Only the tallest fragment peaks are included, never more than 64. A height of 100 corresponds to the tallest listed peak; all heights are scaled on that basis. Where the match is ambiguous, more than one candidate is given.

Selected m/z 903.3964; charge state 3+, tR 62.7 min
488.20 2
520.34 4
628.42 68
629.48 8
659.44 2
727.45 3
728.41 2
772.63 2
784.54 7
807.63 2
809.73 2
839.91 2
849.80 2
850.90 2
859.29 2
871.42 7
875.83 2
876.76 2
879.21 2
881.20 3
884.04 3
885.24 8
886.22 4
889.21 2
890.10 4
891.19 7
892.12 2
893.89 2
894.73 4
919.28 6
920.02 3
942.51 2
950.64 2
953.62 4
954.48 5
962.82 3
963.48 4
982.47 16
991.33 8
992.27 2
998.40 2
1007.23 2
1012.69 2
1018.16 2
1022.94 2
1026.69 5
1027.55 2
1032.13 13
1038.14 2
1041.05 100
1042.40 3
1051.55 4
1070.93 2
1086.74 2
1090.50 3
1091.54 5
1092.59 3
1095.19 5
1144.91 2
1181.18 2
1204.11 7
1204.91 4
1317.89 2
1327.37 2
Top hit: WSFVSSDNM[+15.9949]EQYM[+15.9949]EASGVPENLR [firm]
Chemical formula: C115H170N30O42S2
Calculated monoisotopic mass: 2707.1530 Da
Mass error: +5.3 ppm
Matched intensity: 61%
Stretches of unproven order: W1-V4, S6-E14, P19-R23
Assigned peaks: y5 (628.42); y6 +V (727.45); y7 +G (784.54); y8 +S (871.42); y18^2 (1051.55); y19^2 +S (1095.19); b4 (520.34); b14^2 (884.04); b18^2 (1041.05); b17-H2O^2 (982.47); b18-H2O^2 (1032.13); y5 M+1 (629.48); y6 M+1 (728.41)

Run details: This sample is of Magallana gigas origin. The sample: material: gill mitochondria. Protein cleavage by trypsin. Fragment ions were generated by CID. Fragments were measured at unit resolution, so match them within 0.5 m/z.